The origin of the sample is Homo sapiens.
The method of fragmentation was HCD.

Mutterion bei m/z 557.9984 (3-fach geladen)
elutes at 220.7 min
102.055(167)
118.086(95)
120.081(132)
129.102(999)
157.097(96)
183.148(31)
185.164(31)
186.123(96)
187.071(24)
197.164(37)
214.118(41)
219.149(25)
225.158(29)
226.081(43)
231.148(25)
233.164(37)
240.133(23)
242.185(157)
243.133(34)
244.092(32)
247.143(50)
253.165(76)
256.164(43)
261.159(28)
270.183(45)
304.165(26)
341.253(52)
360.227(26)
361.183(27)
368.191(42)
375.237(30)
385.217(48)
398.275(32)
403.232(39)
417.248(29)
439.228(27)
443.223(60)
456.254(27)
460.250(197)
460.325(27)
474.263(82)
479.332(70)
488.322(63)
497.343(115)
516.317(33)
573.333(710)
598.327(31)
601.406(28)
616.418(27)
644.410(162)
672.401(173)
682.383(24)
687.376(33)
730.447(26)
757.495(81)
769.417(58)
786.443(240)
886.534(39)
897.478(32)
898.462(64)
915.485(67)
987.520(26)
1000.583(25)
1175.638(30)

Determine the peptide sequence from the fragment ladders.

The precursor sits at m/z 557.9984 with charge 3+, so the neutral mass is 1670.973 Da.

y-ion ladder, read starting at the C-terminus, from H2O plus a proton (19.018):
y1 118.086: +99.068 = V
y? 460.250: +342.164 = a gap, perhaps R + W
y? 573.333: +113.083 = L/I
y? 672.401: +99.068 = V
y? 786.443: +114.042 = N
y? 915.485: +129.042 = E
y? 1175.638: +260.153 = a gap, perhaps F + L/I
Delta (MH+ - last y): 496.34 = a gap (residues unknown)

Take a proton (1.007) as the start and read the b series from the N-terminus:
b? 157.097: +156.090 = a gap, perhaps R, or G + V
b? 270.183: +113.086 = L/I
b? 398.275: +128.092 = K
b? 497.343: +99.068 = V
b? 644.410: +147.067 = F
b? 757.495: +113.085 = L/I
b? 886.534: +129.039 = E
b? 1000.583: +114.049 = N

Putting the steps together: (156.090 Da)LKVFLENVL(342.164 Da)V. This is not a full sequence. Leu and Ile weigh the same, so both are written L.

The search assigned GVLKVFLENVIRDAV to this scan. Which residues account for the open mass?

156.090 = GV (calculated 156.090)
342.164 = RDA (calculated 342.165)
The peptide's calculated mass is 1670.972 Da.

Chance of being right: 99%
Fragment annotation: 129.102 [a2], 573.333 [y5], 786.443 [y7], 460.250 [y4], 672.401 [y6], 102.055 [imm(E)], 644.410 [b6], 242.185 [a3], 120.081 [imm(F)], 497.343 [b5], 157.097 [b2], 186.123 [internal NV-CO], 118.086 [y1], 757.495 [b7], 479.332 [b5-H2O], 915.485 [y8], 898.462 [y8-NH3], 488.322 [internal LKVF], 443.223 [y4-NH3], 769.417 [y7-NH3], 341.253 [internal VLK], 247.143 [internal VF], 385.217 [y7-NH3 2+], 270.183 [b3], 226.081 [internal EN-H2O], 214.118 [internal NV], 886.534 [b8], 233.164 [internal FL-CO], 243.133 [internal LE], 897.478 [y8-H2O], 398.275 [b4], 244.092 [internal EN], 375.237 [internal KVF], 1175.638 [y10], 261.159 [internal FL], 456.254 [internal IRDA], 616.418 [a6], 360.227 [internal VFL], 1000.583 [b9], 219.149 [internal VF-CO], 187.071 [internal DA]